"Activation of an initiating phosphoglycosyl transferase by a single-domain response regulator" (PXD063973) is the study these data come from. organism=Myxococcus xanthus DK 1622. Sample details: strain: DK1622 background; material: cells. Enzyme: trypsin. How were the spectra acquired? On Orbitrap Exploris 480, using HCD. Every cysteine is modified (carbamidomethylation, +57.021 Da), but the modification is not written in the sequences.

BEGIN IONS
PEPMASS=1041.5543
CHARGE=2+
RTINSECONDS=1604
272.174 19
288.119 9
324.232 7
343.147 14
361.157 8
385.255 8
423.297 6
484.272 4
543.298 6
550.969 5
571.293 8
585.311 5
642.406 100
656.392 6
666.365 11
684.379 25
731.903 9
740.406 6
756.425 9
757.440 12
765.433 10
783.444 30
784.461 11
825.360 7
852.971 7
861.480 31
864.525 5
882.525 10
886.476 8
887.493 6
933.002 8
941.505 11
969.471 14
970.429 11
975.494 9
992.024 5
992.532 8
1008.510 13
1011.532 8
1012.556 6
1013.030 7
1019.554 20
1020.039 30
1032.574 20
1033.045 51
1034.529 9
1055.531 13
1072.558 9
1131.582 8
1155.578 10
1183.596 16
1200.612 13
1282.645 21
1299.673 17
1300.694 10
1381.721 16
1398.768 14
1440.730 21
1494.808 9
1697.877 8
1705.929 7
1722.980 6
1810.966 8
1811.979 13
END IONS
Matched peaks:
m/z 272.174: y2
m/z 385.255: y3
m/z 642.406: y5
m/z 757.440: y6
m/z 886.476: y7
m/z 1072.558: y9
m/z 1200.612: y10
m/z 1299.673: y11
m/z 1398.768: y12
m/z 756.425: y13++
m/z 861.480: y15++
m/z 941.505: y16++
m/z 992.024: y17++
m/z 361.157: b3
m/z 571.293: b5
m/z 684.379: b6
m/z 783.444: b7
m/z 882.525: b8
m/z 1440.730: b13
m/z 1697.877: b15
m/z 1810.966: b16
m/z 740.406: y6-NH3
m/z 1055.531: y9-NH3
m/z 1183.596: y10-NH3
m/z 1282.645: y11-NH3
m/z 1381.721: y12-NH3
m/z 1494.808: y13-NH3
m/z 852.971: y15-NH3++
m/z 933.002: y16-NH3++
m/z 343.147: b3-H2O
m/z 666.365: b6-H2O
m/z 765.433: b7-H2O
m/z 543.298: a5
m/z 1032.574: precursor-H2O++
m/z 1033.045: precursor-NH3++
m/z 324.232: internal-PLL
m/z 423.297: internal-PLLV
m/z 992.532: y17++ isotope
m/z 1811.979: b16 isotope
Shortlist:
  VTCPLLVVQGEEDTRLPR (prob. 0.99)
Modifications: only the fixed ones | Elemental formula: C89H152N26O29S | Error: +0.1 ppm | Explained intensity: 72% | Bond coverage: 13 of 17 | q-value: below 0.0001 | Source protein: Serine aminopeptidase S33 domain-containing protein (MXAN_3284, Q1D790) | Order not shown by the fragments: P4-L5, G10-E11, T14-R15, P17-R18